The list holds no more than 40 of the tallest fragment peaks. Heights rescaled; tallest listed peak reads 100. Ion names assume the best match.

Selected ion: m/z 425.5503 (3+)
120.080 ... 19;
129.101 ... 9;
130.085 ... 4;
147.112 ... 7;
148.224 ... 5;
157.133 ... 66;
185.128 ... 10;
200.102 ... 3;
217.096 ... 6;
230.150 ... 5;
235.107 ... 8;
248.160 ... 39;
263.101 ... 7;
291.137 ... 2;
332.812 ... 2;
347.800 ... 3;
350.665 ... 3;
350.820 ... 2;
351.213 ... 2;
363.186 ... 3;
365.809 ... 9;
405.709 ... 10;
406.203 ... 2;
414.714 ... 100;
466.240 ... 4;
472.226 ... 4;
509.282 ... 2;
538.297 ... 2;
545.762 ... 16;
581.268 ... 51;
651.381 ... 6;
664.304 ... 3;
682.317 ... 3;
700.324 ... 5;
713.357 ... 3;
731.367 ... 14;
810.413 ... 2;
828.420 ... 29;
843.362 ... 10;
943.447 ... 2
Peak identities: 147.112 y1 +K | 248.160 y2 +T | 363.186 y3 +D | 731.367 y6 +PRD | 828.420 y7 +P | 414.714 y7(2+) | 943.447 y8 +D | 472.226 y8(2+) | 545.762 y9(2+) +F | 185.128 b2 +AI | 129.101 y1-18 | 130.085 y1-17 | 230.150 y2-18 | 713.357 y6-18 | 810.413 y7-18 | 405.709 y7-18(2+) | 406.203 y7-17(2+) | 157.133 a2 | 235.107 int(FD-28) | 263.101 int(FD) | 351.213 int(PPR) | 466.240 int(DPPR) | 581.268 int(PPRDD) | 682.317 int(PPRDDT) | 120.080 imm. F
Likeliest peptide: AIFDPPRDDTK
Chance of being right: 0.99
Chemical formula: C56H87N15O19
Monoisotopic mass: 1273.6303 Da
Intensity explained: 87%
Cleavages seen: 7 of 10
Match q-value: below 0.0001
Measured neutral mass: 1273.629 Da
Specificity: one end was not made by the enzyme
Order not fixed by the main ion series: A1-I2, P6-D8

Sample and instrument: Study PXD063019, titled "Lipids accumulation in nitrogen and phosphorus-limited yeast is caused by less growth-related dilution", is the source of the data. Organisms in this study: Yarrowia lipolytica and Rhodotorula toruloides. Experimental condition: strain: IFO0880; material: cells; method: label-free data-dependent acquisition, Orbitrap Fusion Lumos. Protease used: trypsin. Fragmentation type: HCD.